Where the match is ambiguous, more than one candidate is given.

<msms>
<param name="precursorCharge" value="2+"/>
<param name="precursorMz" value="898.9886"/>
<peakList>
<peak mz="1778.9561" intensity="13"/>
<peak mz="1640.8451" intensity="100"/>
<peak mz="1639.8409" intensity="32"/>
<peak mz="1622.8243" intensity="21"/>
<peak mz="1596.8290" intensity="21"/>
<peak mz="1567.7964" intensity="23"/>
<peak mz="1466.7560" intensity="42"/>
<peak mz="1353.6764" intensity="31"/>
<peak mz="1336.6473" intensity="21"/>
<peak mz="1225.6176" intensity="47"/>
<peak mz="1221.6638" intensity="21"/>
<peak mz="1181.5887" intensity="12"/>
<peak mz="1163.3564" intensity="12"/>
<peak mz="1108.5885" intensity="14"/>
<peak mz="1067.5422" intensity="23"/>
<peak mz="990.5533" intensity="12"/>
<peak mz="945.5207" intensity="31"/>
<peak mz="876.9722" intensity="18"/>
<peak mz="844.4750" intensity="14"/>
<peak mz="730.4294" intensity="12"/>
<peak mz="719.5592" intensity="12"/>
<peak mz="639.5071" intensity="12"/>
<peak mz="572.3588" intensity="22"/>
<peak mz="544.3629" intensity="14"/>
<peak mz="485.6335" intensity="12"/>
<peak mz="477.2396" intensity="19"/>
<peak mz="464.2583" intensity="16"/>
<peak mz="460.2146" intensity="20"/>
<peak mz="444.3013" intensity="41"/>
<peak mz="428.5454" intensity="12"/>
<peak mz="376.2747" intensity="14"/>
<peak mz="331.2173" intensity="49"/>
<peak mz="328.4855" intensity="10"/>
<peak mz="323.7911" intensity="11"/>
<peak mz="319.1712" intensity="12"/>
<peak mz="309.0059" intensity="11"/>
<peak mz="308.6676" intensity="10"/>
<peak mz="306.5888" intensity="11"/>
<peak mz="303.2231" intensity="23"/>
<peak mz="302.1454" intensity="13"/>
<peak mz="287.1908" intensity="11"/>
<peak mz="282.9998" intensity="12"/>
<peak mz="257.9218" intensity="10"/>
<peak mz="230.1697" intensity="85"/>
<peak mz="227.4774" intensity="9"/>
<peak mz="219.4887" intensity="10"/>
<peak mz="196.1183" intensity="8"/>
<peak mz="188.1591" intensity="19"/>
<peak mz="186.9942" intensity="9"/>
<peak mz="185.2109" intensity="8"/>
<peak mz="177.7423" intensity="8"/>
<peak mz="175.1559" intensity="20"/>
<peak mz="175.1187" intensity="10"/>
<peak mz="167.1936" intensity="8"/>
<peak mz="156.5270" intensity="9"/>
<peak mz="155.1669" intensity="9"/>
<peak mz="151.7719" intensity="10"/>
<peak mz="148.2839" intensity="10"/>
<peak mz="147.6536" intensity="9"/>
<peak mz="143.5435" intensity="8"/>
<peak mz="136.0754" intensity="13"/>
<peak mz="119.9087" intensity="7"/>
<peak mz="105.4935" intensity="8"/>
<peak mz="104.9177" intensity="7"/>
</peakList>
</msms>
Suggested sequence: [+229.1629]-TLQGTNTYLVGTGSR
How sure: 99%
Close rivals: none
Modified residues: a TMT 6/10/11-plex tag on the N-terminus
Formula: C74[13C]4H130N21[15N]O26
Precursor mass error: -0.3 ppm
Backbone bonds with an ion: 11 of 14
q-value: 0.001
Protein's organism: Mus musculus
Neutral mass: 1795.963 Da
Peak annotations: y(1)+ at 175.12, y(3)+ at 319.17, y(5)+ at 477.24, y(10)+ at 1067.54, y(12)+ at 1225.62, y(13)+ at 1353.68, y(14)+ at 1466.76, b(1)+ at 331.22, b(2)+ at 444.30, b(3)+ at 572.36, b(5)+ at 730.43, b(6)+ at 844.48, b(7)+ at 945.52, b(8)+ at 1108.59, b(9)+ at 1221.66, y(3)-NH3+ at 302.15, y(5)-NH3+ at 460.21, y(13)-NH3+ at 1336.65, a(1)+ at 303.22, a(3)+ at 544.36, immonium Y at 136.08, whole tag at 230.17

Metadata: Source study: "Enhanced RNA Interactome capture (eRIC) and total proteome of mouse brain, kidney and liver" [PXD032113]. The sample material stems from Mus musculus. Recorded for this sample: strain: C57BL/6J; genotype: wild type. Proteins were proteolysed with trypsin. Instrument for these spectra: Orbitrap Fusion Lumos.